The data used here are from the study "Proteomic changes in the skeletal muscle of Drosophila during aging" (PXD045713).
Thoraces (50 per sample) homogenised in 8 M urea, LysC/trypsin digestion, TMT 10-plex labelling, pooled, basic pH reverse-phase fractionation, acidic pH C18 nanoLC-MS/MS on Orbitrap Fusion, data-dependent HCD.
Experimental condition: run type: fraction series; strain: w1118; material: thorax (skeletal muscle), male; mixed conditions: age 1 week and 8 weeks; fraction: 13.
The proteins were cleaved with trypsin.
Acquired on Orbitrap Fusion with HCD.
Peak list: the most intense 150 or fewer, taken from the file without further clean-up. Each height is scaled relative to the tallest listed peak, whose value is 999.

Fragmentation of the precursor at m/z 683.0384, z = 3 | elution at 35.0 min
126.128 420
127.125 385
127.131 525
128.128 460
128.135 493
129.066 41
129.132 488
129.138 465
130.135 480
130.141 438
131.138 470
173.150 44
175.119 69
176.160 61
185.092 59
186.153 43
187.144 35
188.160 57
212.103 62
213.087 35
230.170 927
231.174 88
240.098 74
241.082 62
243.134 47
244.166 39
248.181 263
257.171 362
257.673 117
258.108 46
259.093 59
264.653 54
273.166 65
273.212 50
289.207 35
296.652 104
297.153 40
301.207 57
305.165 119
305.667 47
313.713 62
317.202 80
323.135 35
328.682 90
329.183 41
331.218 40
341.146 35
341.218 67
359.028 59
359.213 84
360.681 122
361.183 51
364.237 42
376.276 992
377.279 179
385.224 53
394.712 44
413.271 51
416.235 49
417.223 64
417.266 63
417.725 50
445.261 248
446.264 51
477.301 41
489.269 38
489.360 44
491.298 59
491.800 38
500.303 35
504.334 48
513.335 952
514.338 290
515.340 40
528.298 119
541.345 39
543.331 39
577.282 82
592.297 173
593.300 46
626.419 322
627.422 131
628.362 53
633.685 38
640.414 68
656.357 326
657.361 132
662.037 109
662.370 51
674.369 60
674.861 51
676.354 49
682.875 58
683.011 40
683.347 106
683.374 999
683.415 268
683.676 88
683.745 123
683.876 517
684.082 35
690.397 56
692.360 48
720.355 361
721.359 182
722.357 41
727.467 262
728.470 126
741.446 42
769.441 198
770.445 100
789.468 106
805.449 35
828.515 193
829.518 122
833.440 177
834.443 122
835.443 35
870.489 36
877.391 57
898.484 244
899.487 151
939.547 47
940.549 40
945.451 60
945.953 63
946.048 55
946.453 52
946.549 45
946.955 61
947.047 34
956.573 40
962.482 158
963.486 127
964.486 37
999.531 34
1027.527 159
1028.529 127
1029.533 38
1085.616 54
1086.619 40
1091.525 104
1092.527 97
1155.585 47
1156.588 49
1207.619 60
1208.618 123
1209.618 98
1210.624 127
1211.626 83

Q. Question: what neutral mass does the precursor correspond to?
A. 2046.093 Da; that is (m/z − 1.00728) times 3.

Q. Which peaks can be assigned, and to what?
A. 126.128: tag reporter | 127.125: tag reporter | 127.131: tag reporter | 128.128: tag reporter | 128.135: tag reporter | 129.132: tag reporter | 129.138: tag reporter | 130.135: tag reporter | 130.141: tag reporter | 131.138: tag reporter | 230.170: whole tag | 231.174: whole tag isotope | 240.098: internal-EQ-H2O | 241.082: internal-EE-H2O | 243.134: internal-LE | 257.171: y(2)++ | 257.673: y(2)++ isotope | 258.108: internal-EQ | 259.093: internal-EE | 289.207: a(1)+ | 313.713: y(3)++ | 317.202: b(1)+ | 364.237: y(4)++ | 376.276: y(1)+ | 377.279: y(1)+ isotope | 417.266: a(2)+ | 445.261: b(2)+ | 446.264: b(2)+ isotope | 513.335: y(2)+ | 514.338: y(2)+ isotope | 515.340: y(2)+ 2nd isotope | 528.298: b(3)-CH4SO+ | 592.297: b(3)+ | 593.300: b(3)+ isotope | 626.419: y(3)+ | 627.422: y(3)+ isotope | 656.357: b(4)-CH4SO+ | 657.361: b(4)-CH4SO+ isotope | 692.360: a(4)+ | 720.355: b(4)+ | 721.359: b(4)+ isotope | 722.357: b(4)+ 2nd isotope | 727.467: y(4)+ | 728.470: y(4)+ isotope | 769.441: b(5)-CH4SO+ | 770.445: b(5)-CH4SO+ isotope | 805.449: a(5)+ | 828.515: y(5)+ | 829.518: y(5)+ isotope | 833.440: b(5)+ | 834.443: b(5)+ isotope | 835.443: b(5)+ 2nd isotope | 898.484: b(6)-CH4SO+ | 899.487: b(6)-CH4SO+ isotope | 939.547: y(6)-NH3+ | 940.549: y(6)-NH3+ isotope | 945.451: b(6)-NH3+ | 946.453: b(6)-NH3+ isotope | 956.573: y(6)+ | 962.482: b(6)+ | 963.486: b(6)+ isotope | 964.486: b(6)+ 2nd isotope | 1027.527: b(7)-CH4SO+ | 1028.529: b(7)-CH4SO+ isotope | 1029.533: b(7)-CH4SO+ 2nd isotope | 1085.616: y(7)+ | 1086.619: y(7)+ isotope | 1091.525: b(7)+ | 1092.527: b(7)+ isotope | 1155.585: b(8)-CH4SO+ | 1156.588: b(8)-CH4SO+ isotope

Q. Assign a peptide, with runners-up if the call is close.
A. (tmt)-SQM(ox)QLEEQTTLHK(tmt)
Probability: 99%

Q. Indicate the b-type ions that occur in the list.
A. b1, b2, b3, b4, b5, b6 and b7.

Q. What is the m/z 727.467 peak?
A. That's y(4)+ at m/z 727.467, in other words the last 4 residues (TLHK), charge 1+.